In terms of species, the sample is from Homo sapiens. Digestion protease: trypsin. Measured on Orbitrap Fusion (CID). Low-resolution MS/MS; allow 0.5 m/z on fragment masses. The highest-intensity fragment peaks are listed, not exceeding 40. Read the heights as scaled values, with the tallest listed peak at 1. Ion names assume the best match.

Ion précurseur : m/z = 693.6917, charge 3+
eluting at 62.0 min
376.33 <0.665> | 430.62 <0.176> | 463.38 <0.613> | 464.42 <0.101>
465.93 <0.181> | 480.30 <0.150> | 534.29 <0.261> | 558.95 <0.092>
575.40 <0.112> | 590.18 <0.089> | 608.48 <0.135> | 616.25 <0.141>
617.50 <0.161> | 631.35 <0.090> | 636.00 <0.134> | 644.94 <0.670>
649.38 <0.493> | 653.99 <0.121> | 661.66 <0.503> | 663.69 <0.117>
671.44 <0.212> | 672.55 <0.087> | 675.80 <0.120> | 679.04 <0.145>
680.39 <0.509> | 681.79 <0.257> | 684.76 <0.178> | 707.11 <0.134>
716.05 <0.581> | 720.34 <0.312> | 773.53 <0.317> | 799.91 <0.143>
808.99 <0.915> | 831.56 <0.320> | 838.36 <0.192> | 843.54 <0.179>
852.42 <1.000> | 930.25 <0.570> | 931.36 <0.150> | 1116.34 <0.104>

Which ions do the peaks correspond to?
y_1 +K[+229.1629] (376.33); y_2 +S (463.38); y_3 +A (534.29); y_4 +D (649.38); y_5 +A (720.34); y_10^2 (575.40); y_12^2 +LV (681.79); b_10^2 (558.95); b_12^2 +DG (644.94); b_13^2 +A (680.39); b_14^2 +A (716.05); b_15^2 +D (773.53); b_16^2 +A (808.99); b_17^2 +S (852.42); y_4-H2O (631.35); b_12-H2O^2 (636.00); b_13-H2O^2 (671.44); b_14-H2O^2 (707.11); b_16-H2O^2 (799.91); b_17-H2O^2 (843.54); b_7 or y_16^2 (831.56); y_2 M+1 (464.42)

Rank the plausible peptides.
[+229.1629]-TSGADGLVGEDGAADASK[+229.1629]
ID confidence: 0.99
Could also be: n/a

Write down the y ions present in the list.
y1, y2, y3, y4, y5, y10 and y12.

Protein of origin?
Proline-rich protein 12 (PRR12, Q9ULL5), residues 655 to 672.

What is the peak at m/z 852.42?
That's b_17^2 at m/z 852.42, in other words the first 17 residues (TSGADGLVGEDGAADAS), charge 2+.